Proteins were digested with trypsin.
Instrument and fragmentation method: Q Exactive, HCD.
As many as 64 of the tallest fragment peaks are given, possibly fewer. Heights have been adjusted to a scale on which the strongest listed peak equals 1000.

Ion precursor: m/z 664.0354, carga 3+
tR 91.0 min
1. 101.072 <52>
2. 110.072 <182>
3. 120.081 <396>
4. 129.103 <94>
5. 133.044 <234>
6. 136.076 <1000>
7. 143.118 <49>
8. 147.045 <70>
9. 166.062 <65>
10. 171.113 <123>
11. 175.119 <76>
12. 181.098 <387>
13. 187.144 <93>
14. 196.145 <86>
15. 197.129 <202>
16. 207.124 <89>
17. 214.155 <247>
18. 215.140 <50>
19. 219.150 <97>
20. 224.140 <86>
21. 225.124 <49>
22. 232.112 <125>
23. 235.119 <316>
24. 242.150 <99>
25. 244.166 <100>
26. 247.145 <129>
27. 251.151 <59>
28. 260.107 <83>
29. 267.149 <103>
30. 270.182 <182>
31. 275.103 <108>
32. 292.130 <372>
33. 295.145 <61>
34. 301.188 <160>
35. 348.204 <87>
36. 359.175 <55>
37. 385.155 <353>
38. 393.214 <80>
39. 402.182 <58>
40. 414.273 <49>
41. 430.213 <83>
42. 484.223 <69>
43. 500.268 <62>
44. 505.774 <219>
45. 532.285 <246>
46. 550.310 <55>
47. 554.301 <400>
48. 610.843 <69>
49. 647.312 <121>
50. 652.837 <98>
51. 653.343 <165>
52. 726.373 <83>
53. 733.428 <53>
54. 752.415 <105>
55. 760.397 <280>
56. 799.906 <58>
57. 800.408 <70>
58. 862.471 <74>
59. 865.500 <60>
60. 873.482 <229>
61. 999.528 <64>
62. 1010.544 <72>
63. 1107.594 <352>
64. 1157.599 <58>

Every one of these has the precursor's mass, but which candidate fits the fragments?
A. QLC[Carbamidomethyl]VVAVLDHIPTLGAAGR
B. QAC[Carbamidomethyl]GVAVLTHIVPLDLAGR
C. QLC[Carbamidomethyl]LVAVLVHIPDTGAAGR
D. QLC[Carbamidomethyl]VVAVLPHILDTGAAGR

Choose D, QLC[Carbamidomethyl]VVAVLPHILDTGAAGR.

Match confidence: 0.99
Peak assignments:
y1 175.12
y6 532.29
y7 647.31
y8 760.40
y9 873.48
y10 1010.54
y10^2 505.77
y11 1107.59
y11^2 554.30
y12^2 610.84
b2 242.15
b3 402.18
b2-H2O 224.14
b2-NH3 225.12
b3-NH3 385.16
b4-NH3 484.22
b6-H2O 653.34
b7-H2O 752.42
b8-H2O 865.50
b10-H2O^2 550.31
a1 101.07
a2 214.16
int(VVA) 270.18
int(LPH) 348.20
int(C[Carbamidomethyl]VV) 359.18
int(C[Carbamidomethyl]VVA) 430.21
immonium H 110.07
immonium C(cam) 133.04